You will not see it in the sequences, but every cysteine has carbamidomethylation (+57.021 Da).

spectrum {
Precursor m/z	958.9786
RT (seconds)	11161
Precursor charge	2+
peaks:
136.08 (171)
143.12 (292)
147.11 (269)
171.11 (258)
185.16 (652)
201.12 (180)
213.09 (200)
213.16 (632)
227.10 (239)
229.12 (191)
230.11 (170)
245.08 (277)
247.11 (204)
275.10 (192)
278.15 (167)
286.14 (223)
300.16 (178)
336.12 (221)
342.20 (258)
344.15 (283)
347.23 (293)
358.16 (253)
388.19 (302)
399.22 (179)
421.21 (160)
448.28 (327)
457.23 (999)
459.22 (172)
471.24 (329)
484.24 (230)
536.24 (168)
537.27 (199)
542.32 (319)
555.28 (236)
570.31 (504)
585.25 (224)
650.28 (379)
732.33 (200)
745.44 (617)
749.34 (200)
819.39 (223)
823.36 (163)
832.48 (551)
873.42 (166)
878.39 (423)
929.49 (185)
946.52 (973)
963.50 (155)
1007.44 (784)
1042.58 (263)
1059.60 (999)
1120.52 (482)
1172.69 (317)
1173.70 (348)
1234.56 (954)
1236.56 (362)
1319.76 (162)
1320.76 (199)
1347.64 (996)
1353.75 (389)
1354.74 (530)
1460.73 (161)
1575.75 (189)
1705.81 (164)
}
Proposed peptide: LVEDIINLEEVNEEMK
Conf.: 99%
Modified residues: none
Theoretical neutral mass: 1915.9449 Da
Mass error: -1.2 ppm
Intensity explained: 44%
Protein: Ribosome-recycling factor, mitochondrial (MRRF, Q96E11)
Position in protein: 78-93
Observed mass: 1915.943 Da
Stretches of unproven order: L1-V2
Fragment ions: y1 = 147.11, y2 = 278.15, y4 = 536.24, y5 = 650.28, y6 = 749.34, y7 = 878.39, y8 = 1007.44, y9 = 1120.52, y10 = 1234.56, y11 = 1347.64, y12 = 1460.73, y13 = 1575.75, b2 = 213.16, b3 = 342.20, b4 = 457.23, b5 = 570.31, y6-NH3 = 732.33, a2 = 185.16, a5 = 542.32, int VED = 344.15, int EDI = 358.16, int EDII = 471.24

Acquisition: organism=Homo sapiens. The sample: material: peripheral blood mononuclear cell nuclear extract; treatment: none (nuclear proteome); extract: nuclear extract, FASP digest; method: label-free, SAX fractionation; fraction: SAX pH 3. Spectra were acquired by HCD fragmentation.